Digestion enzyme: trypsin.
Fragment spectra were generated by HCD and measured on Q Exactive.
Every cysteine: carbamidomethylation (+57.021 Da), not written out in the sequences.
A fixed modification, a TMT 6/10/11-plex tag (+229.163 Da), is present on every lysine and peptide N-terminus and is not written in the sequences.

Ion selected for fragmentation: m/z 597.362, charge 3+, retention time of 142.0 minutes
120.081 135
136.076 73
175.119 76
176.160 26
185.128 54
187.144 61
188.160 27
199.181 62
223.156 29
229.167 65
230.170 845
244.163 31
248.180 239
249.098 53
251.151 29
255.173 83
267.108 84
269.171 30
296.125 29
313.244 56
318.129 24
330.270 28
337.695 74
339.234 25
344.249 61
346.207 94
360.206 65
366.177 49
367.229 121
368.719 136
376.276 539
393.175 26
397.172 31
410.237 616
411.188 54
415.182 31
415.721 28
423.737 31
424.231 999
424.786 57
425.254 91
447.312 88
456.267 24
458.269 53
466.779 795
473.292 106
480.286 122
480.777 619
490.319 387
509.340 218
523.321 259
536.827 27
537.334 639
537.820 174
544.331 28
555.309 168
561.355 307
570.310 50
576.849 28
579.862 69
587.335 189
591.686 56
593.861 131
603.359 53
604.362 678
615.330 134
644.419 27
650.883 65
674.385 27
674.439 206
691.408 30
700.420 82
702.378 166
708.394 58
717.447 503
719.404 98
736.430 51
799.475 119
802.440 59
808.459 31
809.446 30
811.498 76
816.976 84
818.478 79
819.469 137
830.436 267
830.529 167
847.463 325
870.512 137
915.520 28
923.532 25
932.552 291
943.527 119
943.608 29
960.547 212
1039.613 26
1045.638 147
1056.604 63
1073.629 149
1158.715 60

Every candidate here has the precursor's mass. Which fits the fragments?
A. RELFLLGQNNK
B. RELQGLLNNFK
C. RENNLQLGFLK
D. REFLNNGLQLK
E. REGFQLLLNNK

E, peptide REGFQLLLNNK.

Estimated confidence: confident
Annotation: [(376.276, "y1"), (490.319, "y2"), (604.362, "y3"), (717.447, "y4"), (830.529, "y5"), (943.608, "y6"), (719.404, "b4"), (360.206, "b4++"), (847.463, "b5"), (424.231, "b5++"), (960.547, "b6"), (480.777, "b6++"), (1073.629, "b7"), (593.861, "b8++"), (650.883, "b9++"), (473.292, "y2-NH3"), (587.335, "y3-NH3"), (700.420, "y4-NH3"), (555.309, "b3-NH3"), (702.378, "b4-NH3"), (830.436, "b5-NH3"), (415.721, "b5-NH3++"), (943.527, "b6-NH3"), (1056.604, "b7-NH3"), (691.408, "a4"), (819.469, "a5"), (932.552, "a6"), (1045.638, "a7"), (591.686, "parent-NH3+++"), (120.081, "immonium F"), (230.170, "whole tag")]
Probable second peptide in the scan: HGLPPSETIAIVEHINAK/4 at m/z 596.85, with y2 447.312, b3 537.334, y3 561.355, y4 674.439, y5 811.498, b6 818.478, y7 1039.613